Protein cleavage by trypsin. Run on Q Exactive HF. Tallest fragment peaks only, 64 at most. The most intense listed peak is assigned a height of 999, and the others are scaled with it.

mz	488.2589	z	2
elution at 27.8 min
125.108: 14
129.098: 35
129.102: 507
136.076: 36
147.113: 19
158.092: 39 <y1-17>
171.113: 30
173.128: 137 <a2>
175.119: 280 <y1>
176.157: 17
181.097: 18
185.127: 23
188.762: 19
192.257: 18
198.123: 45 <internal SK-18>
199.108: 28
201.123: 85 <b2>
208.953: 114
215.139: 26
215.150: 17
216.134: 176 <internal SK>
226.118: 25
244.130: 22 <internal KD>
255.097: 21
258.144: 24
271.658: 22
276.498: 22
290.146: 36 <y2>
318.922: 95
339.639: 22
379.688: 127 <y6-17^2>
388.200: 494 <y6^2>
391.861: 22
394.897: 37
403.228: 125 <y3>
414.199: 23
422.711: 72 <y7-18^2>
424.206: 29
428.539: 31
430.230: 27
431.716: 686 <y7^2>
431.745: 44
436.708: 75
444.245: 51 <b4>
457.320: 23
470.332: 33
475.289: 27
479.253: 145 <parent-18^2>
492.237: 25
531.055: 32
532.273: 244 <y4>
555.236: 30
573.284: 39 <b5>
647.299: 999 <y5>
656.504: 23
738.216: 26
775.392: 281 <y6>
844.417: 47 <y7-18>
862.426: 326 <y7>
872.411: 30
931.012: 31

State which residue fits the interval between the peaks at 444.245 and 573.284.
A residue mass of 129.043, that of glutamate (E), matches the observed gap of 129.039.

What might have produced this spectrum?
LSKDEIDR - 99%

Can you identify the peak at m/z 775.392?
m/z 775.392 is due to y6, that is, the last 6 residues (KDEIDR), charge 1+.

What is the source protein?
Endoplasmic reticulum chaperone BIP (KAR2, A0A1D8PG96), residues 552 to 559.